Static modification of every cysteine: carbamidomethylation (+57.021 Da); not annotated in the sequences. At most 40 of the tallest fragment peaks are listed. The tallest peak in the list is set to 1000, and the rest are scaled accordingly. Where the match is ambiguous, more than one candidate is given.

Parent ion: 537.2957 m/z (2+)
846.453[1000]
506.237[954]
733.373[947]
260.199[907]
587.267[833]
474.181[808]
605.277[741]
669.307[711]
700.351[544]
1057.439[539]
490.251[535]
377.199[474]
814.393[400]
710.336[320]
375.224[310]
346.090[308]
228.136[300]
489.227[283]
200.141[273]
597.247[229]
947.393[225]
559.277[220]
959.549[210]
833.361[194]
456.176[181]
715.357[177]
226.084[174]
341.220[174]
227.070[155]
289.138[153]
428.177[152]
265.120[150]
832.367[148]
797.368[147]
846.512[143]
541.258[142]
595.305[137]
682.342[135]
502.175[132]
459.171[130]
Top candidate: NLLKDDDIK - secure, 99%
Modifications: none; Formula: C46H80N12O17; Mass error: +0.4 ppm; Bonds covered: 7 of 8; Residues the ladder does not order: I8-K9
Fragment annotation: 200.141 is a2, 228.136 is b2, 260.199 is y2, 341.220 is b3, 346.090 is internal-DDD, 375.224 is y3, 459.171 is internal-DDDI, 474.181 is internal-KDDD, 490.251 is y4, 587.267 is y5-H2O, 605.277 is y5, 682.342 is b6-NH3, 715.357 is y6-H2O, 733.373 is y6, 797.368 is b7-NH3, 814.393 is b7, 846.453 is y7, 959.549 is y8

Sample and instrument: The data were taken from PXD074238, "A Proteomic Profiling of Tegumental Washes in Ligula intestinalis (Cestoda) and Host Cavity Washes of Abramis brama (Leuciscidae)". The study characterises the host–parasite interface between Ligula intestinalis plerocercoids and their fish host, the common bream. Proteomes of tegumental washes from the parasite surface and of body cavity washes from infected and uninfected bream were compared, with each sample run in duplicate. Conditions of this sample: extract: PBS wash with protease inhibitors. The peptides come from proteins digested with trypsin. Acquisition was done on timsTOF Pro.